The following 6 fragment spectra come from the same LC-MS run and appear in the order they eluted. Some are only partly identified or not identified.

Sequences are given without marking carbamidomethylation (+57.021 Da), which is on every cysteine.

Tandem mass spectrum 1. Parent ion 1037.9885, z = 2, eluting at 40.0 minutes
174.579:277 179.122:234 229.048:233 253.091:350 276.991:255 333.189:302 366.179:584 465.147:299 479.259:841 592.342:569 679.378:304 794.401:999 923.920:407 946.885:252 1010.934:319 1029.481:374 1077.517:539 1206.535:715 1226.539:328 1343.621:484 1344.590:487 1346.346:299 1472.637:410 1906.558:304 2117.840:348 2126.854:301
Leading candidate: TKEMLEHEVEASQTEGTR (60%); alternatively other (40%)
Identified fragments:
174.579 277 ?
179.122 234 ?
229.048 233 ?
253.091 350 ?
276.991 255 ?
333.189 302 y3
366.179 584 ?
465.147 299 ?
479.259 841 ?
592.342 569 ?
679.378 304 ?
794.401 999 ?
923.920 407 ?
946.885 252 ?
1010.934 319 ?
1029.481 374 parent-NH3²⁺
1077.517 539 y10
1206.535 715 ?
1226.539 328 ?
1343.621 484 y12
1344.590 487 ?
1346.346 299 ?
1472.637 410 y13
1906.558 304 ?
2117.840 348 ?
2126.854 301 ?

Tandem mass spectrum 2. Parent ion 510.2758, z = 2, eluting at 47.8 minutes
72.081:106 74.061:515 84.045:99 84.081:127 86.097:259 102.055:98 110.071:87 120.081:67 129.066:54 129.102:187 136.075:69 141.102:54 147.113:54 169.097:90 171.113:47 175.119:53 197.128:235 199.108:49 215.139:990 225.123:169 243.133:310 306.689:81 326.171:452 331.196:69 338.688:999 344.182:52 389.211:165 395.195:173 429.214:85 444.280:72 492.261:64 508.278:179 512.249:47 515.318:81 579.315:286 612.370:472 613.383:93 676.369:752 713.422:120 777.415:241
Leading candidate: EITPALM[+15.9949]TK (99%)
Identified fragments:
72.081 106 ?
74.061 515 imm T
84.045 99 imm E-H2O
84.081 127 imm K-NH3
86.097 259 imm L/I
102.055 98 a1
110.071 87 ?
120.081 67 ?
129.066 54 ?
129.102 187 y1-H2O
136.075 69 ?
141.102 54 PA-CO internal
147.113 54 y1
169.097 90 PA internal
171.113 47 TP-CO internal
175.119 53 ?
197.128 235 ?
199.108 49 TP internal
215.139 990 a2
225.123 169 b2-H2O
243.133 310 b2
306.689 81 y6-CH4SO²⁺
326.171 452 b3-H2O
331.196 69 y3-CH4SO
338.688 999 y6²⁺
344.182 52 b3
389.211 165 y7²⁺
395.195 173 y3
429.214 85 PALM[+15.9949] internal
444.280 72 y4-CH4SO
492.261 64 ?
508.278 179 y4
512.249 47 ?
515.318 81 y5-CH4SO
579.315 286 y5
612.370 472 y6-CH4SO
613.383 93 ?
676.369 752 y6
713.422 120 y7-CH4SO
777.415 241 y7

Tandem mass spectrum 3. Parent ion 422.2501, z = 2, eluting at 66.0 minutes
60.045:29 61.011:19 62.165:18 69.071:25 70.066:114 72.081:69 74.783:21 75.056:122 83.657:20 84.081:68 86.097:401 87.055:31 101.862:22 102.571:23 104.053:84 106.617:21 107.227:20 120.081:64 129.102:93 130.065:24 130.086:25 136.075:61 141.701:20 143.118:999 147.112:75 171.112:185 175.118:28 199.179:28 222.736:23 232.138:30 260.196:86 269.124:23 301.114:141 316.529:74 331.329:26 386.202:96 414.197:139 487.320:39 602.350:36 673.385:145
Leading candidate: GIADNIIK (99%)
Identified fragments:
60.045 29 ?
61.011 19 ?
62.165 18 ?
69.071 25 ?
70.066 114 ?
72.081 69 ?
74.783 21 ?
75.056 122 ?
83.657 20 ?
84.081 68 imm K-NH3
86.097 401 imm L/I
87.055 31 imm N
101.862 22 ?
102.571 23 ?
104.053 84 ?
106.617 21 ?
107.227 20 ?
120.081 64 ?
129.102 93 y1-H2O
130.065 24 ?
130.086 25 y1-NH3
136.075 61 ?
141.701 20 ?
143.118 999 a2
147.112 75 y1
171.112 185 b2
175.118 28 ?
199.179 28 ?
222.736 23 ?
232.138 30 ?
260.196 86 y2
269.124 23 ?
301.114 141 ADN internal
316.529 74 ?
331.329 26 ?
386.202 96 ?
414.197 139 IADN internal
487.320 39 y4
602.350 36 y5
673.385 145 y6

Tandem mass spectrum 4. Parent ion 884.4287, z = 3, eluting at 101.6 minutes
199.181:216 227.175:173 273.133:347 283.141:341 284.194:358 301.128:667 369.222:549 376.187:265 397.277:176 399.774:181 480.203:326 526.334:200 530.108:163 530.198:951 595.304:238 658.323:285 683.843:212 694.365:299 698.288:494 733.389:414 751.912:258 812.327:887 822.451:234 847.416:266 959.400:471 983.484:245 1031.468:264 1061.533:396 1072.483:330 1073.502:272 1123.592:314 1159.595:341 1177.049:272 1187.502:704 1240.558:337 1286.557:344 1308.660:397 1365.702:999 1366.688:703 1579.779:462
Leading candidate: HYGGDPANFLDVGGGATAEKVTEAFK (90%)
Identified fragments:
199.181 216 ?
227.175 173 ?
273.133 347 a2
283.141 341 PAN internal
284.194 358 ?
301.128 667 b2
369.222 549 ?
376.187 265 FLD internal
397.277 176 ?
399.774 181 ?
480.203 326 b9²⁺
526.334 200 ?
530.108 163 ?
530.198 951 b5
595.304 238 y5
658.323 285 ?
683.843 212 ?
694.365 299 y6
698.288 494 b7
733.389 414 ?
751.912 258 ?
812.327 887 b8
822.451 234 y7
847.416 266 ?
959.400 471 b9
983.484 245 ?
1031.468 264 ?
1061.533 396 y21²⁺
1072.483 330 b10
1073.502 272 ?
1123.592 314 y10
1159.595 341 ?
1177.049 272 ?
1187.502 704 b11
1240.558 337 ?
1286.557 344 b12
1308.660 397 y13
1365.702 999 y14
1366.688 703 ?
1579.779 462 y16

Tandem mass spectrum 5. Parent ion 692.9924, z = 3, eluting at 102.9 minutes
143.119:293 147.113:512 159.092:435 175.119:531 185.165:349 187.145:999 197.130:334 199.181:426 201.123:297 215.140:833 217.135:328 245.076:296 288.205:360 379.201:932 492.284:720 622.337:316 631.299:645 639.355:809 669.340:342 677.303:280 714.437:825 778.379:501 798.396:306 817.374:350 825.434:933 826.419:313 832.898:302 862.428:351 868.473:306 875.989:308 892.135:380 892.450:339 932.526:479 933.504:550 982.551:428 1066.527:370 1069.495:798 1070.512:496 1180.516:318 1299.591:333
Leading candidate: GKGSATEFTEDEWFITMK (90%)
Identified fragments:
143.119 293 ?
147.113 512 y1
159.092 435 imm W
175.119 531 ?
185.165 349 ?
187.145 999 ?
197.130 334 ?
199.181 426 ?
201.123 297 ?
215.140 833 ?
217.135 328 ?
245.076 296 ?
288.205 360 ?
379.201 932 y3
492.284 720 y4
622.337 316 ?
631.299 645 b7
639.355 809 y5
669.340 342 ?
677.303 280 ?
714.437 825 ?
778.379 501 b8
798.396 306 ?
817.374 350 ?
825.434 933 y6
826.419 313 ?
832.898 302 ?
862.428 351 ?
868.473 306 ?
875.989 308 ?
892.135 380 ?
892.450 339 ?
932.526 479 ?
933.504 550 ?
982.551 428 ?
1066.527 370 ?
1069.495 798 y8
1070.512 496 ?
1180.516 318 ?
1299.591 333 y10

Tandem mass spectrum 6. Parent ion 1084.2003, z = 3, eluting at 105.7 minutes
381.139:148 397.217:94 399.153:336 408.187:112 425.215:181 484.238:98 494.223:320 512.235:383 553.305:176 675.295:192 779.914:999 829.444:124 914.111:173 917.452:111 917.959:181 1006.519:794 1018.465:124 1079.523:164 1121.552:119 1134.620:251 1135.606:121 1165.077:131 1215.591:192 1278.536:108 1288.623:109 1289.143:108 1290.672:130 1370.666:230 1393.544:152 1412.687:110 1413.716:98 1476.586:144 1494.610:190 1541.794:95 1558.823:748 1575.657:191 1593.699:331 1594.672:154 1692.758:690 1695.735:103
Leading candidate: [-17.0265]-QADTIYFTSHMDTVVPGNGVKPTVENGYVK (90%)
Identified fragments:
381.139 148 b4-H2O
397.217 94 ?
399.153 336 b4
408.187 112 ?
425.215 181 PGNGV internal
484.238 98 a5
494.223 320 b5-H2O
512.235 383 b5
553.305 176 PGNGVK internal
675.295 192 b6
779.914 999 y15²⁺
829.444 124 y16²⁺
914.111 173 ?
917.452 111 ?
917.959 181 ?
1006.519 794 y9
1018.465 124 ?
1079.523 164 ?
1121.552 119 ?
1134.620 251 y10
1135.606 121 ?
1165.077 131 ?
1215.591 192 ?
1278.536 108 b11
1288.623 109 y24²⁺
1289.143 108 ?
1290.672 130 ?
1370.666 230 ?
1393.544 152 ?
1412.687 110 b27-H2O²⁺
1413.716 98 ?
1476.586 144 b13-H2O
1494.610 190 b13
1541.794 95 y15-NH3
1558.823 748 y15
1575.657 191 b14-H2O
1593.699 331 b14
1594.672 154 ?
1692.758 690 b15
1695.735 103 ?

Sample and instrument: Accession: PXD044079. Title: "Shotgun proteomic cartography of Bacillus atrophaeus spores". The sample was obtained from Bacillus atrophaeus ATCC 9372. Recorded for this sample: strain: ATCC 9372; material: spores; extract: SDS-PAGE single band, trypsin digest. Protease for the digest: trypsin. Instrument for these spectra: Q Exactive HF.